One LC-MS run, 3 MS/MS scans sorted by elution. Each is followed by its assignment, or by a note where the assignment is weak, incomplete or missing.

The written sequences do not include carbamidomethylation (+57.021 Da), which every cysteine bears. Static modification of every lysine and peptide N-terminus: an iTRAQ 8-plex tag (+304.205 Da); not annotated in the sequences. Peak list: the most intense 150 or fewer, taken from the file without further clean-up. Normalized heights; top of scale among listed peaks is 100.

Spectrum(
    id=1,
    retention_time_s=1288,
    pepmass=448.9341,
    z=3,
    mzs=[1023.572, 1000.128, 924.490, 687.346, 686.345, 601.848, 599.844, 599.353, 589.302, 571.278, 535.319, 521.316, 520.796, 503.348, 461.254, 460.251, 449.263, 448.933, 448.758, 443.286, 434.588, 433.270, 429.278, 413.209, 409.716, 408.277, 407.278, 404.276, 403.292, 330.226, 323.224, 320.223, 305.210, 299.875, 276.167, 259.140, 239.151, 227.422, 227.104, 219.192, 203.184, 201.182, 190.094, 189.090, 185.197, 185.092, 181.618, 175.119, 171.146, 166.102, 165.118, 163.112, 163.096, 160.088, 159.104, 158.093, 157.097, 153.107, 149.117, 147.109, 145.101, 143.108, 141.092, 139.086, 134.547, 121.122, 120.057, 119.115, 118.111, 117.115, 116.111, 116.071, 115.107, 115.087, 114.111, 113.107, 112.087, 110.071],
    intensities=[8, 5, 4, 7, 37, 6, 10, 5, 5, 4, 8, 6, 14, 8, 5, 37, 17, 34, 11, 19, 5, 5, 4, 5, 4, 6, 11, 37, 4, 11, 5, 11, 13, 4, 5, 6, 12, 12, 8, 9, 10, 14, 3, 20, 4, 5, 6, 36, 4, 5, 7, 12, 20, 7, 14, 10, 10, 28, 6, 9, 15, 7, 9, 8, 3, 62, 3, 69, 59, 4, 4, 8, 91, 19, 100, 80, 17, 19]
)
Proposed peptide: VVRPEPSTR
Chance of being right: 95%
Competing matches: nothing close
Modifications: only the fixed ones
Formula: C51[13C]7H101N18[15N]O17
Precursor mass error: -1.7 ppm
Observed mass: 1343.780 Da
Fragment assignments: 112.087 [imm R-17], 113.107 [tag reporter], 114.111 [tag reporter], 115.107 [tag reporter], 116.111 [tag reporter], 117.115 [tag reporter], 118.111 [tag reporter], 119.115 [tag reporter], 121.122 [tag reporter], 158.093 [y1-17], 175.119 [y1], 259.140 [y2-17], 276.167 [y2], 330.226 [b3(2+)], 404.276 [b1], 413.209 [y7-17(2+)], 448.933 [parent(3+)], 449.263 [parent(3+) M+1], 460.251 [y4], 461.254 [y4 M+1], 503.348 [b2], 535.319 [b7(2+)], 571.278 [y5-18], 589.302 [y5], 686.345 [y6], 687.346 [y6 M+1], 924.490 [y8-17]

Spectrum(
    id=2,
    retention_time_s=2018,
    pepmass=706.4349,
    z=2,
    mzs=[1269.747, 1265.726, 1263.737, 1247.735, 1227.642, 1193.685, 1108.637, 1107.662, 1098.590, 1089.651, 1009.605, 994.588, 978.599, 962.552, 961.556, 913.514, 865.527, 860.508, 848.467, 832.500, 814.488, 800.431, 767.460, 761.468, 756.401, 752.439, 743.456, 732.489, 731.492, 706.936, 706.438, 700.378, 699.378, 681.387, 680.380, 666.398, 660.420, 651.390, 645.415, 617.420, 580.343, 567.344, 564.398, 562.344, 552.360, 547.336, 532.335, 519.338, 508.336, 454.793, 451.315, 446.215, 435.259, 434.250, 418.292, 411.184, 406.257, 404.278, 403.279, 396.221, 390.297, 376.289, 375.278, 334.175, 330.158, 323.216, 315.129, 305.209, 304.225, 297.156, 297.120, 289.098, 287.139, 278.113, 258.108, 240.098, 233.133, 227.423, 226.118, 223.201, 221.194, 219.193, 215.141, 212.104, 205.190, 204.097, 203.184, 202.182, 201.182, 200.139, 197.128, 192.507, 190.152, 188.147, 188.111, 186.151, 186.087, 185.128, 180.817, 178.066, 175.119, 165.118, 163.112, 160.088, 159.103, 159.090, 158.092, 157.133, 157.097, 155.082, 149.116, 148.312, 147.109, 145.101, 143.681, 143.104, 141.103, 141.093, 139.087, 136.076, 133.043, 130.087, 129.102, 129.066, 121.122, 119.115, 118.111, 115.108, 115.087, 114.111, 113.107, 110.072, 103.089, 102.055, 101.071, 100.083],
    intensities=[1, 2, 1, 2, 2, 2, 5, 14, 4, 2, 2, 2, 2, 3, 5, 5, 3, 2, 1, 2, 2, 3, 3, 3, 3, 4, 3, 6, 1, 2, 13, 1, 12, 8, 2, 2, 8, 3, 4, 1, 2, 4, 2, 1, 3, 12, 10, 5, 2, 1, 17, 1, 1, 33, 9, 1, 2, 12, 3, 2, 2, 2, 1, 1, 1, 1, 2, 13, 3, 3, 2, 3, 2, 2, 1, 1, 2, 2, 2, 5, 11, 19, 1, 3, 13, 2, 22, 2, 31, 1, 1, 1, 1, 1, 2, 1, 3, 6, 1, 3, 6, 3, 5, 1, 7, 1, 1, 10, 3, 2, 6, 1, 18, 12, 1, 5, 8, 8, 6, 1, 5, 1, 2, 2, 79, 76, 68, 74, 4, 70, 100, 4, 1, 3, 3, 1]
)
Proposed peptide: EILTAEK
Chance of being right: 85%
Competing matches: nothing close
Modifications: only the fixed ones
Formula: C49[13C]14H110N14[15N]2O19
Precursor mass error: +0.6 ppm
Species: Capra hircus
Observed mass: 1410.855 Da
Fragment assignments: 102.055 [imm E], 113.107 [tag reporter], 114.111 [tag reporter], 115.108 [tag reporter], 118.111 [tag reporter], 119.115 [tag reporter], 121.122 [tag reporter], 305.209 [whole tag], 406.257 [a1], 434.250 [b1], 451.315 [y1], 519.338 [a2], 547.336 [b2], 562.344 [y2-18], 651.390 [y3], 660.420 [b3], 743.456 [b4-18], 752.439 [y4], 761.468 [b4], 814.488 [b5-18], 832.500 [b5], 865.527 [y5], 961.556 [b6], 962.552 [b6 M+1], 978.599 [y6]

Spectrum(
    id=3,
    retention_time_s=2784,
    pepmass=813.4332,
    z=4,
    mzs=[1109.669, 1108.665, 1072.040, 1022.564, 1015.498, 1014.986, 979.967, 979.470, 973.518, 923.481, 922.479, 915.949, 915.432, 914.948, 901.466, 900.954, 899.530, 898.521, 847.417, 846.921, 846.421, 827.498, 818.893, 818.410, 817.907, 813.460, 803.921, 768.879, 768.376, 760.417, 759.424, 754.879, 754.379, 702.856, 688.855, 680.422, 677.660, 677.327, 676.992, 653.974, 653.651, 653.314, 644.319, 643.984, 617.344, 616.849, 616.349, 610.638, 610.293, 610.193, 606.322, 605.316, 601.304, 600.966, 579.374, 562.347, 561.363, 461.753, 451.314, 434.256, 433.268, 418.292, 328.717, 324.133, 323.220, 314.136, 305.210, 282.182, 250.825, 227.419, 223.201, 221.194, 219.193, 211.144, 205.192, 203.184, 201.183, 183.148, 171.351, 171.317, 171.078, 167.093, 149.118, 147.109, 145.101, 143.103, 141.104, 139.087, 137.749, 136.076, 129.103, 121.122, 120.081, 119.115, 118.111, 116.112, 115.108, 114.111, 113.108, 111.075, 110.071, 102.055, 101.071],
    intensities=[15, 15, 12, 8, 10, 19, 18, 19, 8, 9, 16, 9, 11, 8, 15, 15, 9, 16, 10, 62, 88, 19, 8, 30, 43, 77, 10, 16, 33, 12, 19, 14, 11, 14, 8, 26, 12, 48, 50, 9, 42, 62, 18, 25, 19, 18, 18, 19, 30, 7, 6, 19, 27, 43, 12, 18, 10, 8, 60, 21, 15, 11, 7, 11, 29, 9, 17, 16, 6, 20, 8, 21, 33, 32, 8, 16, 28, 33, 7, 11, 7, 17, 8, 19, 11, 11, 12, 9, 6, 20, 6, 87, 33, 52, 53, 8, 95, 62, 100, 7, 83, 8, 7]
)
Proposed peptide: no peptide assigned
Observed mass: 3249.704 Da

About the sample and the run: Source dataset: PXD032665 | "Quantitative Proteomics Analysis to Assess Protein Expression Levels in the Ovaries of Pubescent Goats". Sample from Capra hircus. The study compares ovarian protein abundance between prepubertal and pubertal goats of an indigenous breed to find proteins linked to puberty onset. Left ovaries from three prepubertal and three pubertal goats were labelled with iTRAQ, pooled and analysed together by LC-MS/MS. Sample details: strain: Anhui white goat; material: ovary; itraq mix: prepubertal and pubertal ovaries. Protease: trypsin. The mass spectrometer used for acquisition was Q Exactive HF.